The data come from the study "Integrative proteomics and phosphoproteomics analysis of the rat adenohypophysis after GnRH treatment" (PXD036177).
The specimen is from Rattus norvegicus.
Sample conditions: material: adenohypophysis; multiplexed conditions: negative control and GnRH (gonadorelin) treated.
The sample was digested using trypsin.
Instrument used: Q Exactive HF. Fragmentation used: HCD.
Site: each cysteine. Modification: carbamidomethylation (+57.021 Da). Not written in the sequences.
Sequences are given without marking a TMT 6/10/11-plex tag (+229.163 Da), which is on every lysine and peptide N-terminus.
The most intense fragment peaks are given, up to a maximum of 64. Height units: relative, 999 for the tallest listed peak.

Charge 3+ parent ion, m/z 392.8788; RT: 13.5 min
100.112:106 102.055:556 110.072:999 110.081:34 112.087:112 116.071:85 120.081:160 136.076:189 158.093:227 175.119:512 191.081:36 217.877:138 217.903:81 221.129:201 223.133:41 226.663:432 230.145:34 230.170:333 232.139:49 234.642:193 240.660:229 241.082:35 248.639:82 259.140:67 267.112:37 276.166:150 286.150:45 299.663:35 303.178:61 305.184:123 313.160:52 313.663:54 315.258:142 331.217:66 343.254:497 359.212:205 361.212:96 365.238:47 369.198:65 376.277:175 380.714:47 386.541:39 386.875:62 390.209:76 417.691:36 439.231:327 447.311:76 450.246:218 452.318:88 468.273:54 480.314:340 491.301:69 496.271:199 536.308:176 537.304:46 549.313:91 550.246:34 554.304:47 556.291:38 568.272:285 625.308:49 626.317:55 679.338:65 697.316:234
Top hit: LHEEYTR
P(correct): 99%
Modifications: only the fixed ones; Mass error: +0.7 ppm; Protein's organism: Rattus norvegicus; Residues whose order the peaks leave open: none
Annotated peaks: {"Imm-E": 102.055, "Imm-H": 110.072, "Imm-R-NH3": 112.087, "Imm-Y": 136.076, "y1-NH3": 158.093, "y1": 175.119, "intact tag": 230.170, "b2 2+": 240.660, "y2-NH3": 259.140, "internal HE": 267.112, "y2": 276.166, "b3 2+": 305.184, "a1": 315.258, "b1": 343.254, "precursor-H2O 3+": 386.875, "y6 2+": 417.691, "y3": 439.231, "a2": 452.318, "b2": 480.314, "y4": 568.272, "y5": 697.316}